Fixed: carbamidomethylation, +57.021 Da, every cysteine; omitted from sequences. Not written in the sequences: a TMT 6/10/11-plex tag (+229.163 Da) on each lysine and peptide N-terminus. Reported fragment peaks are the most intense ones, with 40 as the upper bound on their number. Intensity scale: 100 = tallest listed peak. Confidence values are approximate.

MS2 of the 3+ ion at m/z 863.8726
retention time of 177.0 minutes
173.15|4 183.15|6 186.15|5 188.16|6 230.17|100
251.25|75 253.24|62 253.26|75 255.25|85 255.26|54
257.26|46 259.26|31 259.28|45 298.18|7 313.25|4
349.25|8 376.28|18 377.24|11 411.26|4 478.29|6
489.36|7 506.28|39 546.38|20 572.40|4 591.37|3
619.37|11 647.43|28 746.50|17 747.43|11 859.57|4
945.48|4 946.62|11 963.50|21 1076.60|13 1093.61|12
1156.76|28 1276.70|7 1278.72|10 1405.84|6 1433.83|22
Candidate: FEIQDTLKPISIVTGLK
Probability correct: 99%
Chemical formula: C112[13C]12H208N23[15N]3O32
Calculated mass: 2588.5762 Da
Bond coverage: 13 of 16
Protein match: Uncharacterized protein (MGAL_10B007857, A0A8B6DKJ4)
Residues: 277-293
Taxon: Mytilus galloprovincialis
Observed mass: 2588.596 Da
Stretches of unproven order: D5-T6, P9-I10, S11-I12
Peak annotations:
mz,ion
376.28,y1
489.36,y2
546.38,y3
647.43,y4
746.50,y5
946.62,y7
1156.76,y9
377.24,b1
506.28,b2
619.37,b3
747.43,b4
963.50,b6
1076.60,b7
349.25,a1
478.29,a2
591.37,a3
298.18,internal PIS
411.26,internal PISI
572.40,internal TLK
230.17,tag ion

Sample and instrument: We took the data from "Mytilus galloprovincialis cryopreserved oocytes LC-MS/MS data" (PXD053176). The sample was obtained from Mytilus galloprovincialis. Conditions of this sample: material: oocytes; multiplexed conditions: seawater control, DMSO 1.5 M, ethylene glycol 1.5 M, each cryoprotectant with flash freezing or monitored slow freezing; fraction: 8. The digestion used trypsin. Which instrument? LTQ Orbitrap Elite.